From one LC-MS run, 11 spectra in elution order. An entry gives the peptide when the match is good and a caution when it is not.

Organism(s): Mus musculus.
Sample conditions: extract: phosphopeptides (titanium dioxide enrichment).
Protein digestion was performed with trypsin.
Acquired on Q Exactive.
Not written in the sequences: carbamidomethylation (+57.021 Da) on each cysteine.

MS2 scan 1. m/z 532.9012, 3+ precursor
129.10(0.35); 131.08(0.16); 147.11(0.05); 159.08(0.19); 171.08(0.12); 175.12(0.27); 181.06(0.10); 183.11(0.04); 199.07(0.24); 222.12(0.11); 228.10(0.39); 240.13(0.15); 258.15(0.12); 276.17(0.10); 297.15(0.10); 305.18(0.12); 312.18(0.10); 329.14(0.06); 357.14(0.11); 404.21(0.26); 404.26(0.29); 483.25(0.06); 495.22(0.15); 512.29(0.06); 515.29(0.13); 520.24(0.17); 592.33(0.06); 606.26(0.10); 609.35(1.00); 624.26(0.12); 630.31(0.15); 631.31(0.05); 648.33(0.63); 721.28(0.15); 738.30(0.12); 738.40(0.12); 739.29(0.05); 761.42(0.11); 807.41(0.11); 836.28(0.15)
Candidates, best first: {"KELDS[Phospho]EDQGKDPR": "probable, 90%"}
Mods: phosphorylation on S5 | Precursor mass error: -0.7 ppm | Protein: RIKEN cDNA 1700029H14 gene (1700029H14Rik, E9PY36) | Protein positions: 61-73
Identified fragments: 175.12 [y1+ +R] | 515.29 [y4+ +KDP] | 258.15 [b2+ +KE] | 240.13 [b2-H2O+]

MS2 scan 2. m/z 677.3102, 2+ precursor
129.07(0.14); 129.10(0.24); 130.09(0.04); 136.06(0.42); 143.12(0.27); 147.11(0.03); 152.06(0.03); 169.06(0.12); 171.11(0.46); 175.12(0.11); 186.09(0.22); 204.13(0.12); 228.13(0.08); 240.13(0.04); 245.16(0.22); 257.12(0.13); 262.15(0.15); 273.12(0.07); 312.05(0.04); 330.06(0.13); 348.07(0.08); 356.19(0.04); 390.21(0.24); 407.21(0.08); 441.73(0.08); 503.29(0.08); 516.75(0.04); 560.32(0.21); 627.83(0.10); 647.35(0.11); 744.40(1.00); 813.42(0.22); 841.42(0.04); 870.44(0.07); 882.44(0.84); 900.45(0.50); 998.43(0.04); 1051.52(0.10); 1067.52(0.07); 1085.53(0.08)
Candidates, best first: {"VAGQSS[Phospho]PSGIQSR": "confident, 99%"}
Mods: phosphorylation on S6 | Precursor mass error: -2.0 ppm | Protein: FYN-binding protein 1 (Fyb1, O35601) | Protein positions: 23-35
Identified fragments: 175.12 [y1+ +R] | 262.15 [y2+ +S] | 390.21 [y3+ +Q] | 503.29 [y4+ +I] | 560.32 [y5+ +G] | 647.35 [y6+ +S] | 744.40 [y7+ +P] | 998.43 [y9+ +SS[Phospho]] | 171.11 [b2+ +VA] | 228.13 [b3+ +G] | 356.19 [b4+ +Q] | 813.42 [y8-H3PO4+] | 407.21 [y8-H3PO4++] | 900.45 [y9-H3PO4+] | 1085.53 [y11-H3PO4+] | 143.12 [a2+] | 129.07 [int. AG] | 186.09 [int. GQ] | 257.12 [int. AGQ] | 273.12 [int. GQS]

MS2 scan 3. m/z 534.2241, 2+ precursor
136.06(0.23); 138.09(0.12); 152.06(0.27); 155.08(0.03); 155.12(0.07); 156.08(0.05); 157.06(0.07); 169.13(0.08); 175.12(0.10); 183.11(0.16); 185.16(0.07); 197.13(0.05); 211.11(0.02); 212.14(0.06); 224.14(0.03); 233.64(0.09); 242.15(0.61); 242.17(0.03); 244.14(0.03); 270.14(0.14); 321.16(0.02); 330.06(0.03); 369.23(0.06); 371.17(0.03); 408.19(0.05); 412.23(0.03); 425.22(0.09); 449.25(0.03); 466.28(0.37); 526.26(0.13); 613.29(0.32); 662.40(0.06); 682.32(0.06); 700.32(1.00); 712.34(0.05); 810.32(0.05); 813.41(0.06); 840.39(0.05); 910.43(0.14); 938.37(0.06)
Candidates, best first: {"SS[Phospho]ISSTSYR": "possible, 55%", "S[Phospho]SISSTSYR": "possible, 40%"}
The site of the modification is ambiguous.
Protein: Peripherin (Prph, P15331) | Protein positions: 17-25
Identified fragments, taking the likeliest candidate: 175.12 [y1+ +R] | 425.22 [y3+ +SY] | 526.26 [y4+ +T] | 613.29 [y5+ +S] | 700.32 [y6+ +S] | 813.41 [y7+ +I] | 321.16 [y2-NH3+] | 408.19 [y3-NH3+] | 682.32 [y6-H2O+] | 157.06 [b2-H3PO4+] | 270.14 [b3-H3PO4+]

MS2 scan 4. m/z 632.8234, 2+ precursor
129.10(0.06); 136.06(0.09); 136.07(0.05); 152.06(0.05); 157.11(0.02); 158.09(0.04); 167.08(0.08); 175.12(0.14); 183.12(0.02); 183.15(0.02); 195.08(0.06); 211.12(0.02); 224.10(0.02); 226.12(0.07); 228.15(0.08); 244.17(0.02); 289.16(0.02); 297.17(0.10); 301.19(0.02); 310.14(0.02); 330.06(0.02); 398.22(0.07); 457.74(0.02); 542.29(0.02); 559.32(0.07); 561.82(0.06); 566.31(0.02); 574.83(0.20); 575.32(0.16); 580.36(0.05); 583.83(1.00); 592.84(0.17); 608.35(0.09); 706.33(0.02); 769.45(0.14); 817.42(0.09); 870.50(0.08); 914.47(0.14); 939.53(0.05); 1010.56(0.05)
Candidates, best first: {"RAS[Phospho]TPLPLSSR": "confident, 98%"}
Mods: phosphorylation on S3 | Precursor mass error: -1.1 ppm | Protein: GTP-binding protein REM 1 (Rem1, O35929) | Protein positions: 16-26
Identified fragments: 175.12 [y1+ +R] | 559.32 [y5+] | 769.45 [y7+ +PL] | 870.50 [y8+ +T] | 228.15 [b2+ +RA] | 706.33 [b6+] | 157.11 [y1-H2O+] | 158.09 [y1-NH3+] | 542.29 [y5-NH3+] | 939.53 [y9-H3PO4+] | 1010.56 [y10-H3PO4+] | 211.12 [b2-NH3+] | 297.17 [b3-H3PO4+] | 398.22 [b4-H3PO4+] | 608.35 [b6-H3PO4+] | 583.83 [p-H3PO4++]

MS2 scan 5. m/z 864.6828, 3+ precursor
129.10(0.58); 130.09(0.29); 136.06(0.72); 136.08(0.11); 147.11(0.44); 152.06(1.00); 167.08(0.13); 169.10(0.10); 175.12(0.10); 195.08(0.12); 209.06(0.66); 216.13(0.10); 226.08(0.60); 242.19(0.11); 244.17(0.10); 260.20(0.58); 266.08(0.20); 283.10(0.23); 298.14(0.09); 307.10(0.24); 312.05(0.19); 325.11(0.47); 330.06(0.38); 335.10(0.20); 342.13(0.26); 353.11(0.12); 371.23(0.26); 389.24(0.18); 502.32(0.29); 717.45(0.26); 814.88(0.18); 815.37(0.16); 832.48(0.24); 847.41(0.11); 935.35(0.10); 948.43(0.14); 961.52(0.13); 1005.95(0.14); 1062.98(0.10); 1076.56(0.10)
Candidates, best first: {"[Gln->pyro-Glu]-QNGSNDSDRYS[Phospho]DNDEDSKIELK": "probable, 90%", "[Gln->pyro-Glu]-QNGSNDS[Phospho]DRYSDNDEDSKIELK": "unlikely, 10%"}
The site of the modification is ambiguous.
Mods: cyclisation to pyroglutamate on the N-terminus and phosphorylation on S11 | Precursor mass error: -1.2 ppm | Protein: Lamina-associated polypeptide 2, isoforms beta/delta/epsilon/gamma (Tmpo, Q61029) | Protein positions: 173-194
Identified fragments, taking the likeliest candidate: 147.11 [y1+ +K] | 260.20 [y2+ +L] | 389.24 [y3+ +E] | 502.32 [y4+ +I] | 717.45 [y6+ +SK] | 832.48 [y7+ +D] | 961.52 [y8+ +E] | 1076.56 [y9+ +D] | 226.08 [b2+ +[Gln->pyro-Glu]-QN] | 283.10 [b3+ +G] | 129.10 [y1-H2O+] | 130.09 [y1-NH3+] | 242.19 [y2-H2O+] | 371.23 [y3-H2O+] | 847.41 [y14-H3PO4++] | 948.43 [y16-H3PO4++] | 1005.95 [y17-H3PO4++] | 1062.98 [y18-H3PO4++] | 209.06 [b2-NH3+] | 266.08 [b3-NH3+] | 353.11 [b4-NH3+] | 216.13 [int. SK] | 136.08 [Imm-Y]

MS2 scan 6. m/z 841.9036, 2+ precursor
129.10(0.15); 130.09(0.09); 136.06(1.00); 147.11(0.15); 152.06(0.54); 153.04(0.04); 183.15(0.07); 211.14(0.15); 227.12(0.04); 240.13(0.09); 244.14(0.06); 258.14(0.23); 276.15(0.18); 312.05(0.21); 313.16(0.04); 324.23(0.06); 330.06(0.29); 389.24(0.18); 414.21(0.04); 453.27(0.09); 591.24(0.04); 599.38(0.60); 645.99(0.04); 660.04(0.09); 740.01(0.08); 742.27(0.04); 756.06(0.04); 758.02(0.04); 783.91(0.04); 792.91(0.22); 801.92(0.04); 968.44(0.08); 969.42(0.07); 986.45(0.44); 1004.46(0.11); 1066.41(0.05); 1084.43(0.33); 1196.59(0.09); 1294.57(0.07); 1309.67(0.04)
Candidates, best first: {"SRS[Phospho]TTELNDPLIEK": "likely, 80%", "SRST[Phospho]TELNDPLIEK": "unlikely, 10%"}
The site of the modification is ambiguous.
Protein: LIM domain only 7 (Lmo7, A0AAQ4VMW3) | Protein positions: 1458-1471
Identified fragments, taking the likeliest candidate: 147.11 [y1+ +K] | 276.15 [y2+ +E] | 389.24 [y3+ +I] | 599.38 [y5+ +PL] | 244.14 [b2+ +SR] | 742.27 [b6+] | 1084.43 [b9+ +LND] | 591.24 [b10++ +P] | 1294.57 [b11+ +L] | 129.10 [y1-H2O+] | 130.09 [y1-NH3+] | 258.14 [y2-H2O+] | 227.12 [b2-NH3+] | 313.16 [b3-H3PO4+] | 414.21 [b4-H3PO4+] | 986.45 [b9-H3PO4+] | 1066.41 [b9-H2O+] | 1196.59 [b11-H3PO4+] | 1309.67 [b12-H3PO4+] | 792.91 [p-H3PO4++] | 183.15 [int. PL-CO] | 211.14 [int. PL] | 324.23 [int. PLI] | 453.27 [int. PLIE]

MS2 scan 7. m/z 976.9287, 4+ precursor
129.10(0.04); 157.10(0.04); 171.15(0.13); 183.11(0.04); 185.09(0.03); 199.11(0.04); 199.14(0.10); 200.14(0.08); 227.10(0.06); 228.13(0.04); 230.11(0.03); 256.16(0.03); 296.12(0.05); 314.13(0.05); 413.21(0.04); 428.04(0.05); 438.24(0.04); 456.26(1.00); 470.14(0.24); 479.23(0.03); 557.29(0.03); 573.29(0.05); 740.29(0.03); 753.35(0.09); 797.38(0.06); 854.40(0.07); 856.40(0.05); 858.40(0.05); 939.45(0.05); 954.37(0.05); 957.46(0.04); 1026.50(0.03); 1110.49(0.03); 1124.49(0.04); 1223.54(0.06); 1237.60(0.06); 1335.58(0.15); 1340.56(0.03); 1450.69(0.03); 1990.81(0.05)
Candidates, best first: {"[Gln->pyro-Glu]-QVPVMQGAGMQGASM[Oxidation]QGGSQPGGFS[Phospho]PGQSQVTPQDHEK": "unlikely, 30%", "[Gln->pyro-Glu]-QVPVM[Oxidation]QGAGMQGASMQGGSQPGGFS[Phospho]PGQSQVTPQDHEK": "unlikely, 15%", "[Gln->pyro-Glu]-QVPVMQGAGM[Oxidation]QGASMQGGSQPGGFS[Phospho]PGQSQVTPQDHEK": "unlikely, 15%"}
The site of the modification is ambiguous.
Identified fragments, taking the likeliest candidate: 413.21 [y3+ +HEK] | 753.35 [y6+ +PQD] | 854.40 [y7+ +T] | 1450.69 [y13+] | 1124.49 [y21++] | 129.10 [y1-H2O+] | 183.11 [a2+]

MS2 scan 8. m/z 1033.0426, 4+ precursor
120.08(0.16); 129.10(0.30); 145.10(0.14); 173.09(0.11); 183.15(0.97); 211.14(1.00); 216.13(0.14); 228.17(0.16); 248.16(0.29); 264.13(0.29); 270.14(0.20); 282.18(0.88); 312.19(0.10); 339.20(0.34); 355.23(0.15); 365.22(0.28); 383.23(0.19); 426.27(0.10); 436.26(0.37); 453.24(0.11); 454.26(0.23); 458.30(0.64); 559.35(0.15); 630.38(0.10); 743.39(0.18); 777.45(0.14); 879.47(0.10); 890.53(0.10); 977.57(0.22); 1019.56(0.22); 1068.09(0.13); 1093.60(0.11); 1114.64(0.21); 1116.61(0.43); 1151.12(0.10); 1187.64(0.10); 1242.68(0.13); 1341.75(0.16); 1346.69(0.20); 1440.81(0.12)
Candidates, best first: {"TAPLAPLQNGPSLASKPSS[Phospho]PPPPQQFVVQHSLFATPITK": "likely, 80%", "TAPLAPLQNGPSLAS[Phospho]KPSSPPPPQQFVVQHSLFATPITK": "unlikely, 5%", "TAPLAPLQNGPS[Phospho]LASKPSSPPPPQQFVVQHSLFATPITK": "unlikely, 5%"}
The site of the modification is ambiguous.
Protein: Myocardin-related transcription factor B (Mrtfb, P59759) | Protein positions: 821-859
Identified fragments, taking the likeliest candidate: 248.16 [y2+ +TK] | 458.30 [y4+ +PI] | 559.35 [y5+ +T] | 630.38 [y6+ +A] | 777.45 [y7+ +F] | 890.53 [y8+ +L] | 977.57 [y9+ +S] | 1242.68 [y11+ +QH] | 1341.75 [y12+ +V] | 1440.81 [y13+ +V] | 1019.56 [y18++] | 1068.09 [y19++ +P] | 1116.61 [y20++ +P] | 173.09 [b2+ +TA] | 270.14 [b3+ +P] | 383.23 [b4+ +L] | 454.26 [b5+ +A] | 129.10 [y1-H2O+] | 1151.12 [y21-H3PO4++] | 365.22 [b4-H2O+] | 436.26 [b5-H2O+] | 145.10 [a2+] | 355.23 [a4+] | 426.27 [a5+] | 183.15 [int. PL-CO] | 211.14 [int. PL] | 216.13 [int. SK] | 282.18 [int. APL] | 312.19 [int. TPI] | 339.20 [int. PLQ] | 453.24 [int. PLQN] | 120.08 [Imm-F]

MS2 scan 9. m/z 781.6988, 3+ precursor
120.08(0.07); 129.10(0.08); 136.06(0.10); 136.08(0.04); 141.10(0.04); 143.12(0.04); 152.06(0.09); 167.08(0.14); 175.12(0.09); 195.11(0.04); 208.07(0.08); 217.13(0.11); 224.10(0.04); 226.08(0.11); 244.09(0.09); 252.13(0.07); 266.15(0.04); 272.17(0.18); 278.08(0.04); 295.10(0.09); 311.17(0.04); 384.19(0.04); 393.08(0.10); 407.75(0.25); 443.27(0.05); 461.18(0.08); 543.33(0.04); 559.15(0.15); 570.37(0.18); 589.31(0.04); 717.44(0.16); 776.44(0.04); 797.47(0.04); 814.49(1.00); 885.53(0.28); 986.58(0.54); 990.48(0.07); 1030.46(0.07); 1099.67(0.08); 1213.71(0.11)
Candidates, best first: {"ENS[Phospho]PSVS[Phospho]PTANITAPFGLKPR": "probable, 85%", "ENSPS[Phospho]VS[Phospho]PTANITAPFGLKPR": "unlikely, 5%"}
The site of the modification is ambiguous.
Mods: phosphorylation on S3 and phosphorylation on S7 | Precursor mass error: +1.6 ppm | Protein: Leucine-rich repeat and calponin homology domain-containing protein 1 (Lrch1, P62046) | Protein positions: 516-536
Identified fragments, taking the likeliest candidate: 175.12 [y1+ +R] | 272.17 [y2+ +P] | 570.37 [y5+ +GLK] | 717.44 [y6+ +F] | 814.49 [y7+ +P] | 407.75 [y7++] | 885.53 [y8+ +A] | 443.27 [y8++] | 986.58 [y9+ +T] | 1099.67 [y10+ +I] | 1213.71 [y11+ +N] | 244.09 [b2+ +EN] | 797.47 [y7-NH3+] | 776.44 [y15-H3PO4++] | 226.08 [b2-H2O+] | 393.08 [b3-H2O+] | 384.19 [int. PTAN] | 543.33 [int. PFGLK] | 120.08 [Imm-F]

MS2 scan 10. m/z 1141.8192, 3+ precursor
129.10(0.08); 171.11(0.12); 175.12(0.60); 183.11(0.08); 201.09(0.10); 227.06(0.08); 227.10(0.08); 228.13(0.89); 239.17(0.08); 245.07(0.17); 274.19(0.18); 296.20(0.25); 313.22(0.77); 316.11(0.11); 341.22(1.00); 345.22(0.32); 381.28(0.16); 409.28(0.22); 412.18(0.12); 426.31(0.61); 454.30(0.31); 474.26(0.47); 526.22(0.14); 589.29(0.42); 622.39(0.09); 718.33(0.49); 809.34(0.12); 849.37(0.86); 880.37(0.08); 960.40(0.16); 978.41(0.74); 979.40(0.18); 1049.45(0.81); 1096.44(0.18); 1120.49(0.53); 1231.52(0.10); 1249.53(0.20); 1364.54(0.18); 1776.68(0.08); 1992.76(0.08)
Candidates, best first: {"LGGLLPAGGENGPEATDVS[Phospho]DEDEAAEMEDEAVR": "probable, 90%", "LGGLLPAGGENGPEAT[Phospho]DVSDEDEAAEMEDEAVR": "unlikely, 10%"}
The site of the modification is ambiguous.
Mods: phosphorylation on S19 | Precursor mass error: +0.4 ppm | Protein: 1-phosphatidylinositol 4,5-bisphosphate phosphodiesterase delta-1 (Plcd1, Q8R3B1) | Protein positions: 442-474
Identified fragments, taking the likeliest candidate: 175.12 [y1+ +R] | 274.19 [y2+ +V] | 345.22 [y3+ +A] | 474.26 [y4+ +E] | 589.29 [y5+ +D] | 718.33 [y6+ +E] | 849.37 [y7+ +M] | 978.41 [y8+ +E] | 1049.45 [y9+ +A] | 1120.49 [y10+ +A] | 1249.53 [y11+ +E] | 171.11 [b2+ +LG] | 228.13 [b3+ +G] | 341.22 [b4+ +L] | 454.30 [b5+ +L] | 622.39 [b7+ +PA] | 960.40 [y8-H2O+] | 1231.52 [y11-H2O+] | 313.22 [a4+] | 426.31 [a5+] | 201.09 [int. EA] | 227.06 [int. DE-H2O] | 227.10 [int. PE] | 245.07 [int. DE] | 316.11 [int. DEA] | 412.18 [int. PAGGE] | 526.22 [int. PAGGEN]

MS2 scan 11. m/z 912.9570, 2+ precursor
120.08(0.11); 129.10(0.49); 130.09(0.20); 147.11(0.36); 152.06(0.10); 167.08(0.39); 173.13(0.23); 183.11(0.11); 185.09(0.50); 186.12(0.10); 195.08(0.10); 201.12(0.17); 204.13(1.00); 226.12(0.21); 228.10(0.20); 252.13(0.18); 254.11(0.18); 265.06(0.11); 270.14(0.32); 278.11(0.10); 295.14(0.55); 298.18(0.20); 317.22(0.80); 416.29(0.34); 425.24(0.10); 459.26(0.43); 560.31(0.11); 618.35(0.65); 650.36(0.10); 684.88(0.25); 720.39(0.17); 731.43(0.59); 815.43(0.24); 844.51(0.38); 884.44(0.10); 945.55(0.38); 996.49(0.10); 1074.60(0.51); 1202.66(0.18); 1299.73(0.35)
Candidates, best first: {"LSSAS[Phospho]PQETIISDVLGK": "confident, 98%"}
Mods: phosphorylation on S5 | Precursor mass error: +4.2 ppm | Protein: Centriolar coiled-coil protein of 110 kDa (Ccp110, Q7TSH4) | Protein positions: 190-206
Identified fragments: 147.11 [y1+ +K] | 204.13 [y2+ +G] | 317.22 [y3+ +L] | 416.29 [y4+ +V] | 618.35 [y6+ +SD] | 731.43 [y7+ +I] | 844.51 [y8+ +I] | 945.55 [y9+ +T] | 1074.60 [y10+ +E] | 1202.66 [y11+ +Q] | 650.36 [y12++ +P] | 201.12 [b2+ +LS] | 129.10 [y1-H2O+] | 130.09 [y1-NH3+] | 186.12 [y2-H2O+] | 684.88 [y13-H3PO4++] | 720.39 [y14-H3PO4++] | 183.11 [b2-H2O+] | 270.14 [b3-H2O+] | 996.49 [b10-H3PO4+] | 173.13 [a2+] | 226.12 [int. PQ] | 265.06 [int. S[Phospho]P]